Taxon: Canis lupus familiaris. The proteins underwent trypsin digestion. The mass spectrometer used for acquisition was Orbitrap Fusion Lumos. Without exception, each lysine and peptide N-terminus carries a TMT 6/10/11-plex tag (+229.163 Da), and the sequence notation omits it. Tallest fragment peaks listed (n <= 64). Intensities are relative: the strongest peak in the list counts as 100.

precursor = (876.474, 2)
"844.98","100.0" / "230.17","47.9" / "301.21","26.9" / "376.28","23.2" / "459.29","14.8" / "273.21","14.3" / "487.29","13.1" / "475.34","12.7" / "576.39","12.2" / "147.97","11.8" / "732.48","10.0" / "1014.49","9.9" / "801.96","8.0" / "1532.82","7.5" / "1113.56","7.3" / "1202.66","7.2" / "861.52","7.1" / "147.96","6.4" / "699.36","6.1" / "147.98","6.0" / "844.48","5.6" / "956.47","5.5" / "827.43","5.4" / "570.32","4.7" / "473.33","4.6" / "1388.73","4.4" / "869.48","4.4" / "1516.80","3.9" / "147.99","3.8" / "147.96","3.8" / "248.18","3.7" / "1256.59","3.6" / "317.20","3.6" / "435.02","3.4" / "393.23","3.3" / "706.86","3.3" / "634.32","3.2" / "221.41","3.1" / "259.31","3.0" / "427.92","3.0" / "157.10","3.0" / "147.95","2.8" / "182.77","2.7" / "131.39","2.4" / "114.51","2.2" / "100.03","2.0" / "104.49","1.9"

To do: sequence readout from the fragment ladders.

The precursor sits at m/z 876.474 with charge 2+, so the neutral mass is 1750.933 Da.

y series | from C-terminus | start H2O + H+ (19.018):
y1 376.28: +357.26 = K(+229.16)
y2 475.34: +99.06 = V
y3 576.39: +101.05 = T
y(n) 732.48: +156.09 = maybe R, or G + V; order not shown
y(n) 861.52: +129.04 = E
MH+ minus the last y ion: 890.42 = an unresolved gap

The b series is read from the N-terminus and starts from a proton (1.007):
b1 301.21: +300.20 = A with the terminal +229.16
b2 487.29: +186.08 = W
b3 634.32: +147.03 = M(+15.99)

b 634.32 plus y 861.52 differs from the neutral mass plus two protons by 257.11 = maybe A + W, or E + Q; order not shown

The steps fix AWM[Oxidation]{257.11}E{156.09}TVK, where a mass stands for residues that they leave open.

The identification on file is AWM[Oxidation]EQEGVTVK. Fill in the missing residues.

Gap 257.11 -> EQ (257.101)
Gap 156.09 -> GV (156.090)
Total: 1750.933 Da calculated, 1750.933 Da from the precursor.

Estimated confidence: very strong, 99%
Fragment assignments: 230.17 (whole tag), 273.21 (a1), 301.21 (b1), 376.28 (y1), 459.29 (a2), 475.34 (y2), 487.29 (b2), 570.32 (b3-CH4SO), 576.39 (y3), 634.32 (b3), 699.36 (b4-CH4SO), 732.48 (y5), 827.43 (b5-CH4SO), 861.52 (y6), 956.47 (b6-CH4SO)